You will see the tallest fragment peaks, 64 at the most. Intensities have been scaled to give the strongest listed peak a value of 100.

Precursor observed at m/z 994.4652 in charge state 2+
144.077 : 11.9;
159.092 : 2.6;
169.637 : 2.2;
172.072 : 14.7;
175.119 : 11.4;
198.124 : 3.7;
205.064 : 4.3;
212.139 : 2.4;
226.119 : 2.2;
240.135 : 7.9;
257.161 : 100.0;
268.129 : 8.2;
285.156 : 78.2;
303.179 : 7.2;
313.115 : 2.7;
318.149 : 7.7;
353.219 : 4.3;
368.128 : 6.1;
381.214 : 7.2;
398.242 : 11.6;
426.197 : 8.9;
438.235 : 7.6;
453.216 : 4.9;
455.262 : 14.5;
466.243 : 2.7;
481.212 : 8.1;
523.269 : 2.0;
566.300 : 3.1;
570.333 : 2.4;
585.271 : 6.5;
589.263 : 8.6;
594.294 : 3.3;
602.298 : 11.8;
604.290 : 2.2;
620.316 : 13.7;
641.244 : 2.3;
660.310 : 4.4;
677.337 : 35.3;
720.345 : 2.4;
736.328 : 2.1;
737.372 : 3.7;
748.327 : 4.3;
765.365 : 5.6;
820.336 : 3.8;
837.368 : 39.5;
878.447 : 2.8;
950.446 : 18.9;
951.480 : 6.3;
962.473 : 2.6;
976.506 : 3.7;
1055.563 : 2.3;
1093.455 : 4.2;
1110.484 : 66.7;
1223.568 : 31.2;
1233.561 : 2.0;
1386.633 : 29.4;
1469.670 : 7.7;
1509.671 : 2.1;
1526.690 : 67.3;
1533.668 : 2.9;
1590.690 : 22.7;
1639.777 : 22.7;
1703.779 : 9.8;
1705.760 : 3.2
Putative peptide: [Carbamidomethyl]-NLIGM[Oxidation]YIC[Carbamidomethyl]IC[Carbamidomethyl]GPGYQR
Match confidence: 0.60
Lower-ranked matches: another sequence or form (confidence 0.40)
Measured neutral mass: 1986.916 Da
Labelled peaks: a1 = 144.08, b1 = 172.07, y1 = 175.12, int(GM[Oxidation]) = 205.06, a2 = 257.16, b2-NH3 = 268.13, b2 = 285.16, y2 = 303.18, int(IGM[Oxidation]) = 318.15, int(GM[Oxidation]Y) = 368.13, b3-NH3 = 381.21, b3 = 398.24, b4-NH3 = 438.24, b4 = 455.26, y3 = 466.24, int(IGM[Oxidation]Y) = 481.21, y4 = 523.27, b5-NH3 = 585.27, b5 = 602.30, y5 = 620.32, y6-NH3 = 660.31, y6 = 677.34, b6 = 765.37, y7-NH3 = 820.34, y7 = 837.37, b7 = 878.45, y8 = 950.45, precursor-CH4SO 2+ = 962.47, y9-NH3 = 1093.46, y9 = 1110.48, y10 = 1223.57, y11 = 1386.63, y12-CH4SO = 1469.67, y13-CH4SO = 1526.69, y12 = 1533.67, y13 = 1590.69, y14-CH4SO = 1639.78, y14 = 1703.78

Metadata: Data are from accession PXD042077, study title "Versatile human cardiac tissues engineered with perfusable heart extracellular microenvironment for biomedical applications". Species sampled: Sus scrofa domesticus. Experimental condition: material: decellularized heart extracellular matrix hydrogel. The protease used was trypsin. Data were collected with HCD fragmentation on Q Exactive HF.